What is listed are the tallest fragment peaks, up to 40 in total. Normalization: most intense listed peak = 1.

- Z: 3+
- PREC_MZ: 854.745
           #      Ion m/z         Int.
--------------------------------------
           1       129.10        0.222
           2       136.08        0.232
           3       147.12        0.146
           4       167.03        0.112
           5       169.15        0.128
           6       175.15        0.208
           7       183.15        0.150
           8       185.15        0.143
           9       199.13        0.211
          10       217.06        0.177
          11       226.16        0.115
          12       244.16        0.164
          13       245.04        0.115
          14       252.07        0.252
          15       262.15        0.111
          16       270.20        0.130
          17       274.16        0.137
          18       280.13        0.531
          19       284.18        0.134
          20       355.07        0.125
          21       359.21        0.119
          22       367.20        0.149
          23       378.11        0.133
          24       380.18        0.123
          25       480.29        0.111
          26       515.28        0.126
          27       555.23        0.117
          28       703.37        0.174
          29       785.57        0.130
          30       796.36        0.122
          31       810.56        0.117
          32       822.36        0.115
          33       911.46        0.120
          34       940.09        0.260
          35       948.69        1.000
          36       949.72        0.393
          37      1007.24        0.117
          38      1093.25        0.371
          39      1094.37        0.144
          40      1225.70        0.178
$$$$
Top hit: unassigned

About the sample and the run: Species sampled: Mus musculus. For these measurements the instrument was Orbitrap Fusion Lumos. Fragment m/z values are accurate only to about 0.5.